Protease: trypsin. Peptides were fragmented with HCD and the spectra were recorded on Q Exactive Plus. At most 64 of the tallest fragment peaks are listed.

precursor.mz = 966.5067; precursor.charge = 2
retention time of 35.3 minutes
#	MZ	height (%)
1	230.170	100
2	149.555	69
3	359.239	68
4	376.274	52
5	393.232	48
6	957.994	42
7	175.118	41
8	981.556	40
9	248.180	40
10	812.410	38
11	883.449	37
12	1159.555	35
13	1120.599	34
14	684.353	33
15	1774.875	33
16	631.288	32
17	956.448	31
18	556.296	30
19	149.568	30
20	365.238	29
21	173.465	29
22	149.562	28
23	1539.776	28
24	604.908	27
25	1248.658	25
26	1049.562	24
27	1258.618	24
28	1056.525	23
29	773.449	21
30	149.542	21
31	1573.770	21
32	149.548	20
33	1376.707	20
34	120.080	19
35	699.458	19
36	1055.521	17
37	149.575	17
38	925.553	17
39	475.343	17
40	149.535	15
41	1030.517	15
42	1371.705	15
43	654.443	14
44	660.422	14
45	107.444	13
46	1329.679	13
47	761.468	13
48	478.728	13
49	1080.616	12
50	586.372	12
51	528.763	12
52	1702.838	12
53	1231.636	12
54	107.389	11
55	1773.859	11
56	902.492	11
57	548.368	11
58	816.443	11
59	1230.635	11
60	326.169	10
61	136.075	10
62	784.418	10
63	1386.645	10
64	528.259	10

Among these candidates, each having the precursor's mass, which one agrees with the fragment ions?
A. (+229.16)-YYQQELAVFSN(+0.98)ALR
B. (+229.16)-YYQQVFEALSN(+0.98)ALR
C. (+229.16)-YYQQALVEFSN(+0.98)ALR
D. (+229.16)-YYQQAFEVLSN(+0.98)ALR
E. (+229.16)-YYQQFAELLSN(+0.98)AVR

Answer: D, (+229.16)-YYQQAFEVLSN(+0.98)ALR. Ion matches (b and y): 12 for A, 13 for B, 14 for C, 19 for D and 13 for E.

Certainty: very high
Annotation:
120.080,immonium F
136.075,immonium Y
175.118,y1
230.170,cleaved tag
359.239,y3
365.238,a1
393.232,b1
556.296,b2
684.353,b3
773.449,y7
784.418,a4
812.410,b4
883.449,b5
902.492,y8
957.994,p-NH3^2+
1030.517,b6
1049.562,y9
1120.599,y10
1159.555,b7
1230.635,y11-H2O
1231.636,y11-NH3
1248.658,y11
1258.618,b8
1371.705,b9
1376.707,y12
1539.776,y13
1573.770,b11